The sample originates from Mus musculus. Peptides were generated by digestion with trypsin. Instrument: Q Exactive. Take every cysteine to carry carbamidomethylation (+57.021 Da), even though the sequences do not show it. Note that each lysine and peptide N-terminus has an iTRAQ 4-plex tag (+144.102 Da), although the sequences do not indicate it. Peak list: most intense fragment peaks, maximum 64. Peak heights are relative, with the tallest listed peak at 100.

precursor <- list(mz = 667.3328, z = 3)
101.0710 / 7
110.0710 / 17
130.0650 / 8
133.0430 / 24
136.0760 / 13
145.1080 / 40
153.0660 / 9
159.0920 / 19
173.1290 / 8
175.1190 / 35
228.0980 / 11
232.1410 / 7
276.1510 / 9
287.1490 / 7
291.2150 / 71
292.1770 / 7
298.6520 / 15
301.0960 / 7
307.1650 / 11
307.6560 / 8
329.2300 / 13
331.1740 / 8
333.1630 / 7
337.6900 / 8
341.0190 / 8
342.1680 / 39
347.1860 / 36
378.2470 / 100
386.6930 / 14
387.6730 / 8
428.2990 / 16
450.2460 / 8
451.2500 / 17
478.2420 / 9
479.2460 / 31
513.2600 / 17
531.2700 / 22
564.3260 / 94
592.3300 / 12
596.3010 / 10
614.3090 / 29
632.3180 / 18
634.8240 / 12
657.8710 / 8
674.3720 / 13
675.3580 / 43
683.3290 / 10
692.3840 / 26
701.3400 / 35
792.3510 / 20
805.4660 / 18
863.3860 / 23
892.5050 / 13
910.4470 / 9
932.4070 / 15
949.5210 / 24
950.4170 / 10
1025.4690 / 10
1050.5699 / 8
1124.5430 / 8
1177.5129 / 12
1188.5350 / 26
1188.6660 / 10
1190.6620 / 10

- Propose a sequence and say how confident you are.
  * MAPSTCASTGSLQWSK: 0.99

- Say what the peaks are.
  imm. Q 101.0710; imm. C(cam) 133.0430; cleaved tag 145.1080; imm. W 159.0920; b1 276.1510; y1 291.2150; y4-H2O(2+) 337.6900; b2 347.1860; y2 378.2470; b4-H2O 513.2600; b4 531.2700; y3 564.3260; b5-H2O 614.3090; b5 632.3180; y4-H2O 674.3720; y4-NH3 675.3580; y4 692.3840; b6 792.3510; y5 805.4660; b7 863.3860; y6 892.5050; b8-H2O 932.4070; y7 949.5210; b8 950.4170; y8 1050.5699; b11-H2O 1177.5129

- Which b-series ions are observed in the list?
  b1, b2, b4, b5, b6, b7 and b8.

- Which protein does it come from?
  Disintegrin and metalloproteinase domain-containing protein 10 (Adam10, O35598), residues 603 to 618.